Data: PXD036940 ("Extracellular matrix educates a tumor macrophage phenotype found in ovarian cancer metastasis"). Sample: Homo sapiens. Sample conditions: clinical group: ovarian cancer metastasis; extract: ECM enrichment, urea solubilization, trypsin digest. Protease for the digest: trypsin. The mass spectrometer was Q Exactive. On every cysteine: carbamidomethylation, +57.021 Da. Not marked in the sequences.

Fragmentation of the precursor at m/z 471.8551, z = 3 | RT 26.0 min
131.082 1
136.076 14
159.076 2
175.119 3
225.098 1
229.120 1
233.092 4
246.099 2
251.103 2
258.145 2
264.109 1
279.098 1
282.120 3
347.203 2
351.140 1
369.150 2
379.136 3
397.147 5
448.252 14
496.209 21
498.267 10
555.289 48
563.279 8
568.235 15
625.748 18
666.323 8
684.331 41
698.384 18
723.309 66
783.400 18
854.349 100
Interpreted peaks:
mz,ion
175.119,y1
347.203,y3
448.252,y4
563.279,y5
723.309,y6
854.349,y7
496.209,y8²⁺
568.235,y10²⁺
625.748,y11²⁺
279.098,b2
251.103,a2
225.098,int. SH
264.109,int. GSH-H2O
282.120,int. GSH
397.147,int. DGSH
136.076,immonium Y
First choice: YDGSHMCDTTAR [confident]
Modified residues: only the fixed ones; Calculated monoisotopic mass: 1412.5449 Da; Precursor mass error: -1.0 ppm; Matched intensity: 63%; Bonds covered: 9 of 11; Source protein: Nidogen-2 (NID2, Q14112); Protein positions: 764-775; Organism: Homo sapiens; Measured neutral mass: 1412.543 Da; Order not shown by the fragments: G3-S4, T10-A11